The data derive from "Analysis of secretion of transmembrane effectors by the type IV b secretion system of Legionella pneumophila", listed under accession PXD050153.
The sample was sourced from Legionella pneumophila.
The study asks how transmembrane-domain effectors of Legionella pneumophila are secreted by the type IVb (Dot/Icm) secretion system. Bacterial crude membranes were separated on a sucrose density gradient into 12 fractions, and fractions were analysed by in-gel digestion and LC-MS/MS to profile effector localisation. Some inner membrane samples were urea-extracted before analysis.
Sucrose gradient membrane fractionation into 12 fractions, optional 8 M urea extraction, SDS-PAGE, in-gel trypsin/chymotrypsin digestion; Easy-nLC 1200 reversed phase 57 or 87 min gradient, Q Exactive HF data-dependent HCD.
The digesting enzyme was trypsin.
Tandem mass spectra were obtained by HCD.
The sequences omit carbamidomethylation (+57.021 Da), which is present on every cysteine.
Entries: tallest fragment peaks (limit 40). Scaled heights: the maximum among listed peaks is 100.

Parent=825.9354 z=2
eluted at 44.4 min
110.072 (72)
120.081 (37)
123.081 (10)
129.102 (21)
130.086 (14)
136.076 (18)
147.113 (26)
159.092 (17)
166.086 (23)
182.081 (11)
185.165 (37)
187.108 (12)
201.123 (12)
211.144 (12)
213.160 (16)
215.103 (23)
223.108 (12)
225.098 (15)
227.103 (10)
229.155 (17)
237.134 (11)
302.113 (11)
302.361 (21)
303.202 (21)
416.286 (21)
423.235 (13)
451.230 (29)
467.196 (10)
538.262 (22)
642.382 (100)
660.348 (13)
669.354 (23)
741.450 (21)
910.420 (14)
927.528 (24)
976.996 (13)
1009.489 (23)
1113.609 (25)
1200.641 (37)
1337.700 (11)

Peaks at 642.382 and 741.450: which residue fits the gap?
The residue matching the gap of 99.068 is valine (V), residue mass 99.068.

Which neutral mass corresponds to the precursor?
Neutral mass = 2 × (m/z − 1.00728) = 1649.856 Da.

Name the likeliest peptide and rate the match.
* DVVHSWWVPELGVK [99%]

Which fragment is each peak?
642.382 y6, 110.072 imm H, 1200.641 y10, 451.230 b4, 147.113 y1, 1113.609 y9, 927.528 y8, 669.354 y11++, 215.103 b2, 1009.489 b8, 538.262 b5, 303.202 y3, 129.102 y1-H2O, 741.450 y7, 416.286 y4, 159.092 imm W, 229.155 y2-NH3, 225.098 internal-HS, 910.420 b7, 130.086 y1-NH3, 660.348 y11-H2O++, 423.235 a4, 187.108 a2, 1337.700 y11, 237.134 internal-VH, 227.103 internal-PE

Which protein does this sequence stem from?
Cytochrome c oxidase subunit 2 (coxB, A0A2S6EUF6), residues 192 to 205; the same sequence is also encoded elsewhere (other genes: 1).

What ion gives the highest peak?
The identity of the m/z 642.382 peak is y6: the last 6 residues (PELGVK), charge 1+.

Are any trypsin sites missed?
No missed cleavages.

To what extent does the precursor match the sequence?
theoretical_mz=825.9356; error=-0.2 ppm.